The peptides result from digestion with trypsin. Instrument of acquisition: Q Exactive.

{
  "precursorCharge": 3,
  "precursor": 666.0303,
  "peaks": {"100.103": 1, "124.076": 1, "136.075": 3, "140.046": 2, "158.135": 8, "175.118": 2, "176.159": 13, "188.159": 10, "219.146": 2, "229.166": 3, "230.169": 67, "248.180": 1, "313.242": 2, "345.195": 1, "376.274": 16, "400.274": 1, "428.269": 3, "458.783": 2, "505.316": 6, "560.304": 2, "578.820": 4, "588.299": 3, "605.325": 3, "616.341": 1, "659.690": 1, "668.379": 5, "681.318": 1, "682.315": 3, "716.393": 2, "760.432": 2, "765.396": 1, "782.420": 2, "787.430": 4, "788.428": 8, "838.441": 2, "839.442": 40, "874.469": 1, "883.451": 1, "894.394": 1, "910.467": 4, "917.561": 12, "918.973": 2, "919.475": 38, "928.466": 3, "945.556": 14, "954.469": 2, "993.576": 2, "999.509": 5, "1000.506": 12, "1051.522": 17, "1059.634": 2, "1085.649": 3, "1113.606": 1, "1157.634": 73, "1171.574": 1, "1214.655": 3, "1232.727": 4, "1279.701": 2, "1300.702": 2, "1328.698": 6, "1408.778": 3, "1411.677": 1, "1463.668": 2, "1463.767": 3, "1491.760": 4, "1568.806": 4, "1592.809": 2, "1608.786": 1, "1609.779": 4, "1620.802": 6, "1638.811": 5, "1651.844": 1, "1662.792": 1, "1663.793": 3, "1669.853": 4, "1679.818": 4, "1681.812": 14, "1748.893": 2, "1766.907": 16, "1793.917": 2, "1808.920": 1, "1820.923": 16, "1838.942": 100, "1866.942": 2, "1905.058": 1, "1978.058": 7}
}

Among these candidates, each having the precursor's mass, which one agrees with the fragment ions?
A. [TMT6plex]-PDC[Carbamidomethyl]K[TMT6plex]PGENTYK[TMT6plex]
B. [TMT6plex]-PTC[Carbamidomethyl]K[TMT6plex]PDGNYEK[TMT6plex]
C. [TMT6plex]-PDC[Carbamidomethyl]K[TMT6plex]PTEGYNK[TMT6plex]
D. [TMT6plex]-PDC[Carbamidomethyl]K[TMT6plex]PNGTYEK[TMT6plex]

Select B ([TMT6plex]-PTC[Carbamidomethyl]K[TMT6plex]PDGNYEK[TMT6plex]).

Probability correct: 99%
Assignments: {"immonium Y": 136.075, "cleaved tag": 230.169, "y1+": 376.274, "a2+": 400.274, "b2+": 428.269, "y2+": 505.316, "a3+": 560.304, "b3+": 588.299, "y3+": 668.379, "internal TC[Carbamidomethyl]K[TMT6plex]P": 716.393, "y4-NH3+": 765.396, "y4+": 782.420, "y5+": 839.442, "a4+": 917.561, "b4+": 945.556, "y6+": 954.469, "y7+": 1051.522, "b6+": 1157.634, "b7+": 1214.655, "a8+": 1300.702, "b8+": 1328.698, "y8+": 1408.778, "a9+": 1463.767, "b9+": 1491.760, "y9+": 1568.806, "a10+": 1592.809, "b10+": 1620.802, "y10-H2O+": 1651.844, "y10+": 1669.853}